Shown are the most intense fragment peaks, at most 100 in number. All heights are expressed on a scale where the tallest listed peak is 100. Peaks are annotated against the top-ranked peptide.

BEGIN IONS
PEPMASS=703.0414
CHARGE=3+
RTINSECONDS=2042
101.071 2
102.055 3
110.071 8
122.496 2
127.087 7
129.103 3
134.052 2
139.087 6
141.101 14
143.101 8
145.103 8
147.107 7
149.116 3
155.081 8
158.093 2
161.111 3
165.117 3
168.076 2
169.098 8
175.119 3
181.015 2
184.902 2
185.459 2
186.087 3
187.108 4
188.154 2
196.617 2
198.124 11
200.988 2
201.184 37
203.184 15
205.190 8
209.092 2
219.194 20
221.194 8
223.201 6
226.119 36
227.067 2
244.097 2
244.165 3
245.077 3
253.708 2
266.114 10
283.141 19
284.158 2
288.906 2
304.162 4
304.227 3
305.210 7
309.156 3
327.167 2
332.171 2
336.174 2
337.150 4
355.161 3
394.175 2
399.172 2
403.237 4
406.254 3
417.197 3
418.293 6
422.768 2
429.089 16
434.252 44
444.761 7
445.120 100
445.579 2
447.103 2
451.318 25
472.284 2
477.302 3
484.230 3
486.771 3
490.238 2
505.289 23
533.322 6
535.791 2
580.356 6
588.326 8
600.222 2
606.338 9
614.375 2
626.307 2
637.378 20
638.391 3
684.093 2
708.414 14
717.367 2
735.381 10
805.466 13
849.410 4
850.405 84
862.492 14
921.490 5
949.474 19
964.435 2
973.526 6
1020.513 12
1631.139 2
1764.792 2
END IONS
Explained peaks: 451.318 (y1) | 580.356 (y2) | 637.378 (y3) | 708.414 (y4) | 805.466 (y5) | 403.237 (y5++) | 862.492 (y6) | 434.252 (b1) | 505.289 (b2) | 606.338 (b3) | 735.381 (b4) | 850.405 (b5) | 949.474 (b6) | 1020.513 (b7) | 973.526 (y7-NH3) | 486.771 (y7-H2O++) | 535.791 (y8-NH3++) | 588.326 (b3-H2O) | 717.367 (b4-H2O) | 406.254 (a1) | 477.302 (a2) | 921.490 (a6) | 226.119 (GPA internal) | 283.141 (PQG internal) | 355.161 (PAGE internal) | 101.071 (immonium Q) | 102.055 (immonium E) | 305.210 (whole tag) | 638.391 (y3 iso1)
ID: [iTRAQ8plex]-EATEDVAPQGPAGEK[iTRAQ8plex] 99%
Modifications: an iTRAQ 8-plex tag on the N-terminus and an iTRAQ 8-plex tag on K15 | Elemental formula: C76[13C]14H147N23[15N]2O32 | Mass error: -1.5 ppm | Explained intensity: 48% | Cleavages seen: 13 of 14 | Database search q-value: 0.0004 | Source protein: Amphiphysin (Amph, O08838) | Neutral mass: 2106.102 Da | Stretches of unproven order: P8-Q9

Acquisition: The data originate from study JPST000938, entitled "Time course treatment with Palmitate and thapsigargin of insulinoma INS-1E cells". The analysed material came from Rattus rattus. Sample conditions: material: INS-1E insulinoma cells; strain: INS-1E. The protein sample was treated with trypsin for digestion. Spectra were acquired by HCD fragmentation; the instrument was LTQ Orbitrap Velos.